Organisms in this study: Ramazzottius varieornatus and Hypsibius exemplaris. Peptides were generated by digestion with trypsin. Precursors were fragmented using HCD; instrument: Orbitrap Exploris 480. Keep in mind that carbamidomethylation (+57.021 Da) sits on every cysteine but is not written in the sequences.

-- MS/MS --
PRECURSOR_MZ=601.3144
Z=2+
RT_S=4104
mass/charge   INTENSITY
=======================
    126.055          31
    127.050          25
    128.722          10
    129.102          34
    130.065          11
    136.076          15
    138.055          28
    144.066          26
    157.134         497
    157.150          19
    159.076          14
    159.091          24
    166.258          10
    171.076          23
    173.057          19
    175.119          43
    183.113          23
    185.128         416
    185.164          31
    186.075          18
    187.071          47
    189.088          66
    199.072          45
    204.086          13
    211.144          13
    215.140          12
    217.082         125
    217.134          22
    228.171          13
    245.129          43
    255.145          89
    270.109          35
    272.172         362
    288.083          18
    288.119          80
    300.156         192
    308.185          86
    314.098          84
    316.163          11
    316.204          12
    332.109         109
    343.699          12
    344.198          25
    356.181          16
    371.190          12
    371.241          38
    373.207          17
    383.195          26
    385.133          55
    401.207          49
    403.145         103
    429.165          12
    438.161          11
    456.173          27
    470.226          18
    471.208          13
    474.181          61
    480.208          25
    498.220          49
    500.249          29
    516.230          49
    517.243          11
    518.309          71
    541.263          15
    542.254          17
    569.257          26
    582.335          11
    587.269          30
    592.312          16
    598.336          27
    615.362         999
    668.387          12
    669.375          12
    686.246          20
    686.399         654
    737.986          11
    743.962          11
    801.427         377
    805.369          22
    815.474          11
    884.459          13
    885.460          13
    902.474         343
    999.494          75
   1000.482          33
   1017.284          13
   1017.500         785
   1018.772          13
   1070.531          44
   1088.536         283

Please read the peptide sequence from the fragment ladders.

The precursor m/z of 601.3144 at charge 2+ translates to a neutral mass of 1200.614 Da.

Beginning at water plus a proton (19.018), read the y ions from the C-terminus:
y1 175.119: +156.101 = R
y2 272.172: +97.053 = P
y3 371.241: +99.069 = V
y4 518.309: +147.068 = F
y5 615.362: +97.053 = P
y6 686.399: +71.037 = A
y7 801.427: +115.028 = D
y8 902.474: +101.047 = T
y9 1017.500: +115.026 = D
y10 1088.536: +71.036 = A
From the last y ion up to MH+: 113.09 = L/I

In the b series, reading runs from the N-terminus and begins at a proton (1.007):
b2 185.128: +184.121 = perhaps A + L/I (order unknown)
b3 300.156: +115.028 = D
b4 401.207: +101.051 = T
b5 516.230: +115.023 = D
b6 587.269: +71.039 = A

Calculated mass 1200.614 Da; matched peptide LADTDAPFVPR. Telling L from I takes more than these masses.

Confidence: almost certain, 99%
Fragment matches: a2+ 157.13, int(AD-CO) 159.08, y1+ 175.12, b2+ 185.13, int(AD) 187.07, int(DT-CO) 189.09, int(DT-H2O) 199.07, int(DT) 217.08, int(PF-CO) 217.13, int(PF) 245.13, y2-NH3+ 255.15, int(ADT-H2O) 270.11, y2+ 272.17, int(ADT) 288.12, b3+ 300.16, y5++ 308.19, int(DTD-H2O) 314.10, int(APF) 316.16, int(DTD) 332.11, y6++ 343.70, int(PFV) 344.20, y3+ 371.24, a4+ 373.21, b4-H2O+ 383.20, b4+ 401.21, int(ADTD) 403.15, b5-H2O+ 498.22, y9-H2O++ 500.25, b5+ 516.23, y4+ 518.31, b6-H2O+ 569.26, b6+ 587.27, precursor-H2O++ 592.31, y5-NH3+ 598.34, y5+ 615.36, y6-NH3+ 669.38, y6+ 686.40, y7+ 801.43, y8-H2O+ 884.46, y8-H2O+ isotope 885.46, y8+ 902.47, y9-H2O+ 999.49, y9-NH3+ 1000.48, y9+ 1017.50, y10-H2O+ 1070.53, y10+ 1088.54